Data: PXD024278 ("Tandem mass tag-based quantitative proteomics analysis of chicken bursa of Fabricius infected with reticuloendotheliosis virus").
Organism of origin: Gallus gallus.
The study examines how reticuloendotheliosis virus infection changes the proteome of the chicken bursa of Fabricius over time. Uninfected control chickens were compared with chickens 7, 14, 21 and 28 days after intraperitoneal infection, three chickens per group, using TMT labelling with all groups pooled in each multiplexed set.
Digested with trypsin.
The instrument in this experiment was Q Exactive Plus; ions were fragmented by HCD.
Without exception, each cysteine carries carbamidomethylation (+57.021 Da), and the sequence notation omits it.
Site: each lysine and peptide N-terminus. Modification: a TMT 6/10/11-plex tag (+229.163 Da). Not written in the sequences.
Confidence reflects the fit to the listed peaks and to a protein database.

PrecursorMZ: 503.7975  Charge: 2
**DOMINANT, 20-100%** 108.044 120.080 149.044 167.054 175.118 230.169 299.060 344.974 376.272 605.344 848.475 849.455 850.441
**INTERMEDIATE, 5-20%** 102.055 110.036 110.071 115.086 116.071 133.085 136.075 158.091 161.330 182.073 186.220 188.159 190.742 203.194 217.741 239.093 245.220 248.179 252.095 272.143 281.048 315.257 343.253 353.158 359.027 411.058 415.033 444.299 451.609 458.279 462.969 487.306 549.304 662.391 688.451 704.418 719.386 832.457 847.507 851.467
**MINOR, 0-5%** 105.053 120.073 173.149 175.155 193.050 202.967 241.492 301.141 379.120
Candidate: DIFVGAR (95%)
Modifications: only the fixed ones
Matched intensity: 22%
Backbone bonds with an ion: 5 of 6
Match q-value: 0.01
Neutral mass: 1005.580 Da
Residues whose order the peaks leave open: G5-A6
Ion assignments:
m/z 120.080: F immonium
m/z 158.091: y1-NH3
m/z 175.118: y1
m/z 230.169: cleaved tag
m/z 458.279: b2
m/z 549.304: y5
m/z 605.344: b3
m/z 662.391: y6
m/z 704.418: b4
m/z 832.457: b6